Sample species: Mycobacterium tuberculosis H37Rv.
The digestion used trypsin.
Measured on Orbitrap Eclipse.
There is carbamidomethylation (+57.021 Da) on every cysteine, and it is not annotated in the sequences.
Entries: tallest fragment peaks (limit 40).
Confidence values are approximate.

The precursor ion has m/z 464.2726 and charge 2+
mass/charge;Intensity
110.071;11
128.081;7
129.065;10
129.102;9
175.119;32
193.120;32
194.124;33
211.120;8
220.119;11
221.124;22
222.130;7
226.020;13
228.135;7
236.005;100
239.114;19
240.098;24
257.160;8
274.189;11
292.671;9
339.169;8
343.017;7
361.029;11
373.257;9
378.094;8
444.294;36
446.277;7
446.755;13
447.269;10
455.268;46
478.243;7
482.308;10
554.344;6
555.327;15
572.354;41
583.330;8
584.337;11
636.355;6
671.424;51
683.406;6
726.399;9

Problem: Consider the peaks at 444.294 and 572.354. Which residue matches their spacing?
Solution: Subtraction gives 128.060, which matches the residue mass of glutamine (Q) (128.059).

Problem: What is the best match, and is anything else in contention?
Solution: QQVQAVVR, almost certain, 99%

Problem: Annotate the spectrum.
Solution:
671.424,y(6)
455.268,precursor-H2O^2+
572.354,y(5)
444.294,y(4)
175.119,y(1)
240.098,b(2)-NH3
239.114,b(2)-H2O
555.327,y(5)-NH3
274.189,y(2)
373.257,y(3)
339.169,b(3)-NH3
257.160,y(2)-NH3
228.135,int(QV)